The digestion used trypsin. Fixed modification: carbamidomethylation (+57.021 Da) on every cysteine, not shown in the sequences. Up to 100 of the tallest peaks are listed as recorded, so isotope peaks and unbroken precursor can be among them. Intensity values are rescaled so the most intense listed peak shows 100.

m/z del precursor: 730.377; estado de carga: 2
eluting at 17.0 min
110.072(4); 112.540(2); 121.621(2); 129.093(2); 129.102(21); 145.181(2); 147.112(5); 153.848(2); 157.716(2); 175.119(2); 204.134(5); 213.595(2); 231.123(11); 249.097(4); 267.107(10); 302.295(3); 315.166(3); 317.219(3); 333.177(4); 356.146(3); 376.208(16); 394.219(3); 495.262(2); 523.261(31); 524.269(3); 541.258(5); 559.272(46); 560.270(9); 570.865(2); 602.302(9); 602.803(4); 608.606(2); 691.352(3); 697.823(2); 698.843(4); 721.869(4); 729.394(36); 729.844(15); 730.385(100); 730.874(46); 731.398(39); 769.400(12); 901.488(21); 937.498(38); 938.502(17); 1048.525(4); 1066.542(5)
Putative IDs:
1) GAKHEPAPIPEEGK (90%)
Modified residues: none
Monoisotopic mass: 1458.7467 Da
Share of listed intensity explained: 64%
Bond coverage: 8 of 13
Neutral mass: 1458.739 Da
Residues the ladder does not order: G1-K3, P6-A7, P8-I9, P10-E11
Interpreted peaks: 110.072 -> Imm-H | 129.102 -> y1-18 | 147.112 -> y1 | 204.134 -> y2 | 249.097 -> internal-HE-18 | 267.107 -> internal-HE | 315.166 -> y3-18 | 333.177 -> y3 | 356.146 -> internal-PEE | 376.208 -> b4-18 | 394.219 -> b4 | 523.261 -> b5 | 524.269 -> b5 isotope | 541.258 -> y5-18 | 559.272 -> y5 | 602.302 -> y11(2+) | 602.803 -> y11(2+) isotope | 691.352 -> b7 | 721.869 -> precursor-17(2+) | 730.385 -> precursor(2+) | 901.488 -> b9 | 937.498 -> y9 | 938.502 -> y9 isotope | 1048.525 -> y10-18 | 1066.542 -> y10